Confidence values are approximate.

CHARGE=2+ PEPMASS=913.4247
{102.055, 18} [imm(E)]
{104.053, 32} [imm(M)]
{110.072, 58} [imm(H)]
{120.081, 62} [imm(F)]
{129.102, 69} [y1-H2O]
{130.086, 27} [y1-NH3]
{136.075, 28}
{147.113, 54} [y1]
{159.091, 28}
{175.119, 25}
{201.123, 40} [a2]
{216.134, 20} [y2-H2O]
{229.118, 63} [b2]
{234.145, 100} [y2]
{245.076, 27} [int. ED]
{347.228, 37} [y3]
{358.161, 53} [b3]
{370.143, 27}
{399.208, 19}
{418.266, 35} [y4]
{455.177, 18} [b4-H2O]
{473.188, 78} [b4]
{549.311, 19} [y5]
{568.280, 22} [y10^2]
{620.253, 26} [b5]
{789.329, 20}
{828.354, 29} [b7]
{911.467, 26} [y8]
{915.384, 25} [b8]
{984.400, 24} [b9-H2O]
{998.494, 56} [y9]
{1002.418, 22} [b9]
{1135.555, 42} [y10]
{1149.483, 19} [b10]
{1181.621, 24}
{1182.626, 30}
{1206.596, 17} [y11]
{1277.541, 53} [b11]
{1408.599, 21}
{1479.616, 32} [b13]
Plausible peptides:
1) [Formyl]-SIEDFAHSSFQMALSK - moderate, 70%
2) S[Formyl]IEDFAHSSFQMALSK - very low, 5%
3) none of these - very low, 25%
The site of the modification is ambiguous.
Measured neutral mass: 1824.835 Da

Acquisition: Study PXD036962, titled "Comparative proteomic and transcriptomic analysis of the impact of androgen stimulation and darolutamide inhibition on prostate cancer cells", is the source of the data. The biological material was derived from Homo sapiens. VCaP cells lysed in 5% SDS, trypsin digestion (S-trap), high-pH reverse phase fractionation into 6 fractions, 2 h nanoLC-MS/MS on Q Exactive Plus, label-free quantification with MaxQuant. Recorded for this sample: strain: VCaP; material: prostate cancer cell line. The protease used was trypsin. Instrument = Q Exactive Plus; fragmentation = HCD.